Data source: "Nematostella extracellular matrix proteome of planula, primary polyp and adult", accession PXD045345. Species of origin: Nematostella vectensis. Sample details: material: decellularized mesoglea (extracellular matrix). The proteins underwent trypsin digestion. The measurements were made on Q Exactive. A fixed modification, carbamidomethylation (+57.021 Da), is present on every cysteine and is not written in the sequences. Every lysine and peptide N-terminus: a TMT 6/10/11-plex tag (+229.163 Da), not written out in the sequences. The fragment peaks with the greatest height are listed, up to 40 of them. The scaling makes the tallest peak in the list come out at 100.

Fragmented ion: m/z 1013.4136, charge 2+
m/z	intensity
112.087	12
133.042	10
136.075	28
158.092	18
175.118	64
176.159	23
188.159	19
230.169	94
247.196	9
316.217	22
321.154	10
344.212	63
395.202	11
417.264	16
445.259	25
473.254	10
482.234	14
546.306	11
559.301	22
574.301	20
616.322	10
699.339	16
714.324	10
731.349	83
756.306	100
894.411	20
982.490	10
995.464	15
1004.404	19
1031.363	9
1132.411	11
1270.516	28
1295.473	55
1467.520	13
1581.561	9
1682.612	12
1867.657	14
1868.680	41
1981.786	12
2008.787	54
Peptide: NTNGDYTCDCNSGYR
Match confidence: high
Error: -1.4 ppm | Explained intensity: 77% | Protein match: Uncharacterized protein (NEMVEDRAFT_v1g11770, A7SBY8) | Residues: 372-386 | Taxon: Nematostella vectensis | Neutral mass: 2024.813 Da | Order taken from the database: C8-D9, C10-N11, G13-Y14
What each peak is:
- y1 +R, 175.118
- y3 +GY, 395.202
- y4 +S, 482.234
- y6 +CN, 756.306
- y8 +CD, 1031.363
- y9 +T, 1132.411
- y10 +Y, 1295.473
- y12 +GD, 1467.520
- y13 +N, 1581.561
- y14 +T, 1682.612
- b1 +N, 344.212
- b2 +T, 445.259
- b3 +N, 559.301
- b4 +G, 616.322
- b5 +D, 731.349
- b6 +Y, 894.411
- b7 +T, 995.464
- b9 +CD, 1270.516
- y1-NH3, 158.092
- y2-NH3, 321.154
- b5-NH3, 714.324
- a1, 316.217
- a2, 417.264
- precursor-H2O^2, 1004.404
- Imm-R-NH3, 112.087
- Imm-C(cam), 133.042
- Imm-Y, 136.075
- tag ion, 230.169